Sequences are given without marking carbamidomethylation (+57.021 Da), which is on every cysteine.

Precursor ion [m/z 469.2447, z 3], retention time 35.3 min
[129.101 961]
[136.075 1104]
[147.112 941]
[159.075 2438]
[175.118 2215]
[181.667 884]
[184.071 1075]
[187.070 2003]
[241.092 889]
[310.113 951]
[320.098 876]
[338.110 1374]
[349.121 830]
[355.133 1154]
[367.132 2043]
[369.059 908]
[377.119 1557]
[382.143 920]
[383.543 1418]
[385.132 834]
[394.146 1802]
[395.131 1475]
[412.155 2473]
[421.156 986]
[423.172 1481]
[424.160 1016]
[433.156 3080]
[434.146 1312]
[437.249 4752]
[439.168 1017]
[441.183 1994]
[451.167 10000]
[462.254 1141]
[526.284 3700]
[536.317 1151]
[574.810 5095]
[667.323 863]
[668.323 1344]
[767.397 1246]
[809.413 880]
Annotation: y1 175.118; y8^2+ 462.254; y10^2+ 526.284; y11^2+ 574.810; y11^3+ 383.543; b2 187.070; a2 159.075
Putative peptide: DAAPGAPSDRPVPR [fairly high]
Modifications: none; Monoisotopic mass: 1404.7110 Da; Precursor error: +0.9 ppm; Backbone bonds with an ion: 5 of 13; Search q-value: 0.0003; From protein: Conserved protein (Rv0862c, O53874); Protein positions: 176-189; Protein's organism: Mycobacterium tuberculosis; Observed mass: 1404.712 Da; Order not shown by the fragments: D1-A2, G5-A6, P7-P13

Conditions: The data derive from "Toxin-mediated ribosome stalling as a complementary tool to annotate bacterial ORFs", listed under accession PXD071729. Sample organism: Mycobacterium tuberculosis H37Rv. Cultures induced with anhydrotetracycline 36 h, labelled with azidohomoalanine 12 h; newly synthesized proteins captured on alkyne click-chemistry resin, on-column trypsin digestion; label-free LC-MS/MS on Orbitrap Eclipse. Peptides were produced with trypsin as the protease. Tandem mass spectra were obtained on Orbitrap Eclipse.